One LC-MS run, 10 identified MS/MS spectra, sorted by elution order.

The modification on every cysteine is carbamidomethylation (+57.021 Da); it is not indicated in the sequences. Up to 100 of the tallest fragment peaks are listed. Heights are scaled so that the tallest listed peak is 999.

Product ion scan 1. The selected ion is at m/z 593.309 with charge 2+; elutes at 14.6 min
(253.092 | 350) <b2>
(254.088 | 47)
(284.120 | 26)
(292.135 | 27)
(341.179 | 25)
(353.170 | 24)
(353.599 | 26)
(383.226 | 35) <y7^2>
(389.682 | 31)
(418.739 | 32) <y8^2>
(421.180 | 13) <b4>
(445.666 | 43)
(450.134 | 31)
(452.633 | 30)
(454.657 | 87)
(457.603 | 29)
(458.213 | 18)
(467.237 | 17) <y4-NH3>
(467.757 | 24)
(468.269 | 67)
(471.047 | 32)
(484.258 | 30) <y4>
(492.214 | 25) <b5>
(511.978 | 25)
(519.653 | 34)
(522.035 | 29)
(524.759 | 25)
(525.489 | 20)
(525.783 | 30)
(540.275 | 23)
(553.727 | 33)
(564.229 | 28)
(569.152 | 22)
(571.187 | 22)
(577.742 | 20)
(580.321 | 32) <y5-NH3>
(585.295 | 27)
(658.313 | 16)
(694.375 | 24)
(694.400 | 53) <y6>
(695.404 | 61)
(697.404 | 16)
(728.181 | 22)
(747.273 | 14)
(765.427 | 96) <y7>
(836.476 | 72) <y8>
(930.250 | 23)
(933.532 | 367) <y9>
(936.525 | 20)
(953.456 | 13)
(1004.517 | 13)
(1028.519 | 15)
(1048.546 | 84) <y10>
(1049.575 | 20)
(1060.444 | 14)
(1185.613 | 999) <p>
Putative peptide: HDPAAPIAHTR
Probability correct: 99%
Taxon: Caulobacter vibrioides

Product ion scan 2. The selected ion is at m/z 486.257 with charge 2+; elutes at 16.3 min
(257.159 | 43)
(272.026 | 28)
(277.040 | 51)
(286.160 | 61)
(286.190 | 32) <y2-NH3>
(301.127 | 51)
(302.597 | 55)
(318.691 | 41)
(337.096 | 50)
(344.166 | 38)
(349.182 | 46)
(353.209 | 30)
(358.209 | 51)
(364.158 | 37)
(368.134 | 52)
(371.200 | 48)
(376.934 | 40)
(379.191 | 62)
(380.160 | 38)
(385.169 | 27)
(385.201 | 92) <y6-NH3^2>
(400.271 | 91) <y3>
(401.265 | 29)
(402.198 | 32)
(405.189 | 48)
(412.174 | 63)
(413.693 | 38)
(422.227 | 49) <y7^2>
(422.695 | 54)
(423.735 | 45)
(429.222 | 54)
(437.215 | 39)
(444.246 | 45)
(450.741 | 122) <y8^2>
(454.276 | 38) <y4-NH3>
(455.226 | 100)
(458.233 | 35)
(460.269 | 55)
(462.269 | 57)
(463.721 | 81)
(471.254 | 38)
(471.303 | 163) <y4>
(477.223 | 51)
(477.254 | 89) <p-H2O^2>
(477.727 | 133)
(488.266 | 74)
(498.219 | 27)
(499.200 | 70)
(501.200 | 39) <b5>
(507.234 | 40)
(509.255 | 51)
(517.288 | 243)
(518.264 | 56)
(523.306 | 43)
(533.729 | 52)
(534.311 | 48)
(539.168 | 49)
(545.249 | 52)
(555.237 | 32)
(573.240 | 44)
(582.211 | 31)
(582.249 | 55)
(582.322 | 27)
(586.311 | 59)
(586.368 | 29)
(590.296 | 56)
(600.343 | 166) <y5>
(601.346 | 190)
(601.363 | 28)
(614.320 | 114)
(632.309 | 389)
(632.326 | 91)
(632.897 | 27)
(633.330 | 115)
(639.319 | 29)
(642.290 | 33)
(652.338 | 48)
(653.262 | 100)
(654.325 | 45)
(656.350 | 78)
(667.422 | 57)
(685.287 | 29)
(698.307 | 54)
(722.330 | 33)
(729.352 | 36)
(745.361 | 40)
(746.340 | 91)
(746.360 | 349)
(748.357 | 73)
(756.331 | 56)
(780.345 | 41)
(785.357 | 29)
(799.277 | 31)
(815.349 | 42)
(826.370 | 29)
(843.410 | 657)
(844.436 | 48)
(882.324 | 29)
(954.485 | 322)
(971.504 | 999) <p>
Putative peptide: AGGWEAPKR
Probability correct: 90%
Taxon: Caulobacter vibrioides

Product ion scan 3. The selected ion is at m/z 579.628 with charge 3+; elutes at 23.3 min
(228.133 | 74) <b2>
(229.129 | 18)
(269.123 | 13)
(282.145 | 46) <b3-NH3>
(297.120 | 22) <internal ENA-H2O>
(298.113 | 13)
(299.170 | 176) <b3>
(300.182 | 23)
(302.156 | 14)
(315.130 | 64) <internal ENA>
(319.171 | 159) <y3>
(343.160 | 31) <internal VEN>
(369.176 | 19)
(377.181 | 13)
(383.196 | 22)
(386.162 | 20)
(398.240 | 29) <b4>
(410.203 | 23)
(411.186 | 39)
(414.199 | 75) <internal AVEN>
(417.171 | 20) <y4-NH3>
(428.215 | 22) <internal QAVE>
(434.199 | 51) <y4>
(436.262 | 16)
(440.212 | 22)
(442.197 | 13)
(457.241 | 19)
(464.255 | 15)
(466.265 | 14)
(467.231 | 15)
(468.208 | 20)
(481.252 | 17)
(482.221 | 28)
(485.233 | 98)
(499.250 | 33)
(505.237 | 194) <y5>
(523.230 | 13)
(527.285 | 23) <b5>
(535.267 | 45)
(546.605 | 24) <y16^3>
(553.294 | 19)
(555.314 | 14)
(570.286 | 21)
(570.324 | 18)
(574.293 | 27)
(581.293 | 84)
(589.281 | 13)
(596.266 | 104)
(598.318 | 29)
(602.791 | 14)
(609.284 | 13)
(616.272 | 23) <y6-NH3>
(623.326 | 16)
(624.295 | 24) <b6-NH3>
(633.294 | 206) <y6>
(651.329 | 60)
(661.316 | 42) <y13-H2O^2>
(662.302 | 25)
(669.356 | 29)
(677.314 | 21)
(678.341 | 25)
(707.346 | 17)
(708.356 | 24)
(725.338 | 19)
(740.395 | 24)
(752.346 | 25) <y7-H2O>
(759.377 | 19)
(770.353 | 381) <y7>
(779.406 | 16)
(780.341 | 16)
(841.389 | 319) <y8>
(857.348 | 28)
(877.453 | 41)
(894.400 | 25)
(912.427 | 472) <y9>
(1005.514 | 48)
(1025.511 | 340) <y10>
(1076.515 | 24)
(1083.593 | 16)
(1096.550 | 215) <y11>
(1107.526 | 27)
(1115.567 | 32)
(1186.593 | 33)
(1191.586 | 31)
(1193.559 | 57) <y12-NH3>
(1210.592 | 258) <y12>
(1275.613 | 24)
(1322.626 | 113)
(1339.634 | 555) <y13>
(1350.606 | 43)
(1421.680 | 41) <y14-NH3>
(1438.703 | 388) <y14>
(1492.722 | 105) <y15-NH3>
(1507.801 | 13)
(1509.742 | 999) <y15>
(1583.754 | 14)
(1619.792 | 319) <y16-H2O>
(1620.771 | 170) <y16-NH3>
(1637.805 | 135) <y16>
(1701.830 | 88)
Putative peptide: VQAVENALAAHQADSGR
Probability correct: 99%
Taxon: Caulobacter vibrioides

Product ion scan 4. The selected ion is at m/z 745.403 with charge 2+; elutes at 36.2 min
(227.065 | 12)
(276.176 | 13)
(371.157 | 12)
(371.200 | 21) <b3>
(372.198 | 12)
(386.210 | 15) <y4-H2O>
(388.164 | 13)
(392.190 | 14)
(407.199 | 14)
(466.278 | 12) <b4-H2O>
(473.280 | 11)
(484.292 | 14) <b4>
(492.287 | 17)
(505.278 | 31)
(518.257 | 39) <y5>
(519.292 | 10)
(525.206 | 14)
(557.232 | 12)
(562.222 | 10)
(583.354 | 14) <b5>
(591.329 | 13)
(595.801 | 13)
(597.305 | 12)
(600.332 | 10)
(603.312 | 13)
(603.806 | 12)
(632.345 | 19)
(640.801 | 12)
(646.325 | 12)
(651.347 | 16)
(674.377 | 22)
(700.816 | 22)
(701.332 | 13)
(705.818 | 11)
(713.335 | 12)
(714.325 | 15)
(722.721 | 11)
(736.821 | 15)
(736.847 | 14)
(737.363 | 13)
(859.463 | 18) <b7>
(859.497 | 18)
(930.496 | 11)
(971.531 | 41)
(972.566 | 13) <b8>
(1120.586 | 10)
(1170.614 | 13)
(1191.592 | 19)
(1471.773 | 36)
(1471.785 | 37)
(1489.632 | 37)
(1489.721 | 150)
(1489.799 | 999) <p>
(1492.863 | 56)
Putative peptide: RVDLVFEINEGAK
Probability correct: 90%
Taxon: Caulobacter vibrioides

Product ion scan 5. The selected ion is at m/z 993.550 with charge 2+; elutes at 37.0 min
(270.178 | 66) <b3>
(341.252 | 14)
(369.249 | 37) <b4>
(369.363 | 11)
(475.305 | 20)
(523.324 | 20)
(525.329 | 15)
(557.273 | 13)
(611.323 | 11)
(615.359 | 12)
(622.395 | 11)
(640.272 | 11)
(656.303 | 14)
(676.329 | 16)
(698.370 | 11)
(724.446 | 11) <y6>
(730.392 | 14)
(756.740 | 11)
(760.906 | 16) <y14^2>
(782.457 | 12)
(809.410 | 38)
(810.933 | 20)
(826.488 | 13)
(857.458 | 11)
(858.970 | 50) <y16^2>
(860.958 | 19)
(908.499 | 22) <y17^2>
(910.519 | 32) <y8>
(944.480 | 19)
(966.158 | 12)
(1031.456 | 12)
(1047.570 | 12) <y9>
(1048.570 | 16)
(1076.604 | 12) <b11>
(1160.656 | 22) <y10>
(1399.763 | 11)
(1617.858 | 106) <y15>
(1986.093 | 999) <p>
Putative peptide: VAVVPTMGALHEGHLSLVR
Probability correct: 90%
Taxon: Caulobacter vibrioides

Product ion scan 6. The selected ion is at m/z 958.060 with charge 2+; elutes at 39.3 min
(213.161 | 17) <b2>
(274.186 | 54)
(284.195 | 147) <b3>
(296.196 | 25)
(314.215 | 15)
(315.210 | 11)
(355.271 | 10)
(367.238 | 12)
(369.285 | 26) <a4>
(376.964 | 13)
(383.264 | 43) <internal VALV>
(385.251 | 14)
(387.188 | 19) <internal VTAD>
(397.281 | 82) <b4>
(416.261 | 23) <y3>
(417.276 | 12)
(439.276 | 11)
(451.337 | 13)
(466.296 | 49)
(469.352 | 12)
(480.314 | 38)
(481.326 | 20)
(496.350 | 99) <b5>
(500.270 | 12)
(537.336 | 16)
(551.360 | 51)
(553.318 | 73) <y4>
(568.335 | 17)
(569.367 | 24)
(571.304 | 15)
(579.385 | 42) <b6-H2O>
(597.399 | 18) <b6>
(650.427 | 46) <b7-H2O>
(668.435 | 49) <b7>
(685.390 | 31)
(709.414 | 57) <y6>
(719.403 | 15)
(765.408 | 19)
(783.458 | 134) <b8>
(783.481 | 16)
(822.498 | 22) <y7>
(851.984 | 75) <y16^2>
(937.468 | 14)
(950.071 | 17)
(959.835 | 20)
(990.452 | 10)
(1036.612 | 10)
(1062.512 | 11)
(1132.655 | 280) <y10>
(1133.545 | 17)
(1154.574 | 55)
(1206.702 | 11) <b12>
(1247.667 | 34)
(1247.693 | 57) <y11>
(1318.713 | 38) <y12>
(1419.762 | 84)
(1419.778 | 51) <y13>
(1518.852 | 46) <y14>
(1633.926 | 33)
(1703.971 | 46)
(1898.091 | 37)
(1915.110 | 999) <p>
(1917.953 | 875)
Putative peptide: IVALVTADPNVLGVHQLR
Probability correct: 99%
Taxon: Caulobacter vibrioides

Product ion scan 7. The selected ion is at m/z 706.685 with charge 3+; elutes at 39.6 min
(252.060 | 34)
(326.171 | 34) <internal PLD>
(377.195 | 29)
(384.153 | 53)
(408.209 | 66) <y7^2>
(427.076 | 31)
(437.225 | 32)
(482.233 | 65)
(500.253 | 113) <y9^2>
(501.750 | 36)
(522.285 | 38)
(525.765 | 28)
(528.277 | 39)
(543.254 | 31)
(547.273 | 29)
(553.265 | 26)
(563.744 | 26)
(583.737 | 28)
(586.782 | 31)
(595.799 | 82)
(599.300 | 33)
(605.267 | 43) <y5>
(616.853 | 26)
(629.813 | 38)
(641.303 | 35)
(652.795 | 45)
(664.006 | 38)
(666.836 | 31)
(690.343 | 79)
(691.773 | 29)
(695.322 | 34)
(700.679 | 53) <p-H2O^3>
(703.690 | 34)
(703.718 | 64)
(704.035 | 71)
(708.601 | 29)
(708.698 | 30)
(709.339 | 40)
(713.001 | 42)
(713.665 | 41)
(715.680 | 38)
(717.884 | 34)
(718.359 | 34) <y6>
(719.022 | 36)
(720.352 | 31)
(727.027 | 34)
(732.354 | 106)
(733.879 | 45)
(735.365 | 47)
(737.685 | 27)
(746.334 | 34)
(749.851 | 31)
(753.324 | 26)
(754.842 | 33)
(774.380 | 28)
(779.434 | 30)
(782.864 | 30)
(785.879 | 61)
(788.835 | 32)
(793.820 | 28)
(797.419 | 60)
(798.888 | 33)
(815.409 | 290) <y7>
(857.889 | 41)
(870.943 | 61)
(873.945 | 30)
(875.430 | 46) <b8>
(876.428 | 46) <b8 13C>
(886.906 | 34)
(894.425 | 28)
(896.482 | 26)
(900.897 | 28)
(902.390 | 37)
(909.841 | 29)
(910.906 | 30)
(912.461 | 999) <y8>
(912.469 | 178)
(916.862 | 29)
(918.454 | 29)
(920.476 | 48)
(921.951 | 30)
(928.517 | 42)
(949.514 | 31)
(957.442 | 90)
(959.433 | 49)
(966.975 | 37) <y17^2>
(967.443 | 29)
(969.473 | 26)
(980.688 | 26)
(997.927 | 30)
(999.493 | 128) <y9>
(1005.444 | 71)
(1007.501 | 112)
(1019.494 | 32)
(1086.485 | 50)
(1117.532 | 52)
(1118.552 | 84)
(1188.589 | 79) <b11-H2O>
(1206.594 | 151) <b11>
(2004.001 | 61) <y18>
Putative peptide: NAENPHVLMLSPPLDMSPR
Probability correct: 90%
Taxon: Caulobacter vibrioides

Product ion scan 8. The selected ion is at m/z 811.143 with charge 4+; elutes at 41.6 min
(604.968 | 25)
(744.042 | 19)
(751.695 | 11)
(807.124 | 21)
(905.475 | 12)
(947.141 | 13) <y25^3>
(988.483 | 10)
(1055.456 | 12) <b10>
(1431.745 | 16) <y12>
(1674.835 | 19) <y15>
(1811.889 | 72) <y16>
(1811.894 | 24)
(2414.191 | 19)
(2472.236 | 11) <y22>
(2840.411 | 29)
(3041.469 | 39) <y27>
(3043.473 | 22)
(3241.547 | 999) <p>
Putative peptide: AEMAETHGVEVLYHGADMTRPIEIADMVR
Probability correct: 90%
Taxon: Caulobacter vibrioides

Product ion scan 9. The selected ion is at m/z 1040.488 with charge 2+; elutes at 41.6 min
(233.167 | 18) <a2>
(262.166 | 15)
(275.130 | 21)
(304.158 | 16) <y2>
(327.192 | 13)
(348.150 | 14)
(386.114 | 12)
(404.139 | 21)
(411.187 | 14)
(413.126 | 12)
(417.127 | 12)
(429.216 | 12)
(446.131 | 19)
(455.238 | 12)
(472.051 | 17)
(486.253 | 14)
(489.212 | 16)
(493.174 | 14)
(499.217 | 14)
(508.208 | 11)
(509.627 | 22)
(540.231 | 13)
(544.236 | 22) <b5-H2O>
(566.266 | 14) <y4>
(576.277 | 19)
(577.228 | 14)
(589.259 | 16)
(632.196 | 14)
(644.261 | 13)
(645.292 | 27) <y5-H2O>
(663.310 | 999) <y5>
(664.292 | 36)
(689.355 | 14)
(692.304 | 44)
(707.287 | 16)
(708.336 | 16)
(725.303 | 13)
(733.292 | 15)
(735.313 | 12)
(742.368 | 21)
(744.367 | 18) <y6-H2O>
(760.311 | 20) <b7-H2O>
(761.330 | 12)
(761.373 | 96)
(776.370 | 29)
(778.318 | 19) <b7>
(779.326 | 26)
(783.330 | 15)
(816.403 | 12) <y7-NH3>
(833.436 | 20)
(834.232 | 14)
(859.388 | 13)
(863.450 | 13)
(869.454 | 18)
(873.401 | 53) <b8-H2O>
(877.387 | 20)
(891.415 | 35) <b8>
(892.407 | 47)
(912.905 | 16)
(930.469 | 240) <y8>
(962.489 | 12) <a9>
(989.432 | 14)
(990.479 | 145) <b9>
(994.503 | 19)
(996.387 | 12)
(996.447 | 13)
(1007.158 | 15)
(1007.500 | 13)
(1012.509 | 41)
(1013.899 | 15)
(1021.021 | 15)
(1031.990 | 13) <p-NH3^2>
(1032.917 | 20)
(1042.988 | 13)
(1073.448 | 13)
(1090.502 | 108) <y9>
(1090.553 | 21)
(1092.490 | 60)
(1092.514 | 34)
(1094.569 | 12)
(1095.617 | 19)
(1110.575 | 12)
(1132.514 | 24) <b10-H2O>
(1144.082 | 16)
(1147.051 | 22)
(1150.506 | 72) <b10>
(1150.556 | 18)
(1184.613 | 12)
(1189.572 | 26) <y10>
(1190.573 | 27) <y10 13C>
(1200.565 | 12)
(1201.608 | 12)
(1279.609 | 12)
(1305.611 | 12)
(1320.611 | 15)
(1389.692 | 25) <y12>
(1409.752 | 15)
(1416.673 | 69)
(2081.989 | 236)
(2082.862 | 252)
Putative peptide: LFEDGESLVCPAVPFDER
Probability correct: 90%
Taxon: Caulobacter vibrioides

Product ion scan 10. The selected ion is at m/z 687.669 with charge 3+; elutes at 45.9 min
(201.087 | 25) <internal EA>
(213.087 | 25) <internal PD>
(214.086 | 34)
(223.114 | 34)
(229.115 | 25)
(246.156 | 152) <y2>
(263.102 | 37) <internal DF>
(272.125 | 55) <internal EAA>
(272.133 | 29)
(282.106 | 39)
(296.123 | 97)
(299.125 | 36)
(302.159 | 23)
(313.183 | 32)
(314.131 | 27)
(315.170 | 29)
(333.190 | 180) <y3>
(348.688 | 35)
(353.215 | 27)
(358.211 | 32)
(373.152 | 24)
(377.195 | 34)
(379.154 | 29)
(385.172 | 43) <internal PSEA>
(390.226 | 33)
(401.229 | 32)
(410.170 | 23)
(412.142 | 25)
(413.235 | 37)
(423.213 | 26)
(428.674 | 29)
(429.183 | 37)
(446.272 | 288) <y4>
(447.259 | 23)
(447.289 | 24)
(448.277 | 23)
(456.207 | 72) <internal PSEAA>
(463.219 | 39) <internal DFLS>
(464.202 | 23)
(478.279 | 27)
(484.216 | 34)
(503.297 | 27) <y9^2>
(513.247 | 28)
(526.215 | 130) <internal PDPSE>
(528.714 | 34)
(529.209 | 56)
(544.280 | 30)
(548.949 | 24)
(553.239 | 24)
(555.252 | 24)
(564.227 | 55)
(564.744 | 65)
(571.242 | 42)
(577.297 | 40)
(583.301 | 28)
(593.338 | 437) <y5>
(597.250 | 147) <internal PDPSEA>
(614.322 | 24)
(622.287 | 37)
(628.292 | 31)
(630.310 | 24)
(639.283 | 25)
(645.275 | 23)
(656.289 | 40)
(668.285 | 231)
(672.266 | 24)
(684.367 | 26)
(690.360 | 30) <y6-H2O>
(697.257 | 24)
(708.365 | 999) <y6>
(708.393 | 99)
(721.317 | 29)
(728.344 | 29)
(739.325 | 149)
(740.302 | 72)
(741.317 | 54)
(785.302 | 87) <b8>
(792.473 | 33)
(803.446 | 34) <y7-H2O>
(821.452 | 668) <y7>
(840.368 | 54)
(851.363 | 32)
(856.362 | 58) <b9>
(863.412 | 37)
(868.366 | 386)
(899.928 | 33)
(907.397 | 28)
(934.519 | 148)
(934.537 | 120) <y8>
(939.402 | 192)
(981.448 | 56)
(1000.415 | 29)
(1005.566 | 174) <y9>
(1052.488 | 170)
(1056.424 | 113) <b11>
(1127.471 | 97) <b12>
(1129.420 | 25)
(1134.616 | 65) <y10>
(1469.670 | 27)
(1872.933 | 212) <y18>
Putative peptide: GMPDPSEAAAEALLDFLSAR
Probability correct: 99%
Taxon: Caulobacter vibrioides

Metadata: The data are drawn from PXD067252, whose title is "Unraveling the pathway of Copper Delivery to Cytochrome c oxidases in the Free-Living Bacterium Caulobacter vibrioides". This one is from Caulobacter vibrioides NA1000. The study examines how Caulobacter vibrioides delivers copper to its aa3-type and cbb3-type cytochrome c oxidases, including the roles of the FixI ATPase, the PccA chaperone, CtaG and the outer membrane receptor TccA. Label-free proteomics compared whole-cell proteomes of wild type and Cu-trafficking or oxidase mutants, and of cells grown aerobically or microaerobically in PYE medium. Sample details: strain: NA1000; material: whole cells. The protein sample was treated with trypsin for digestion. Instrument for these spectra: timsTOF Pro.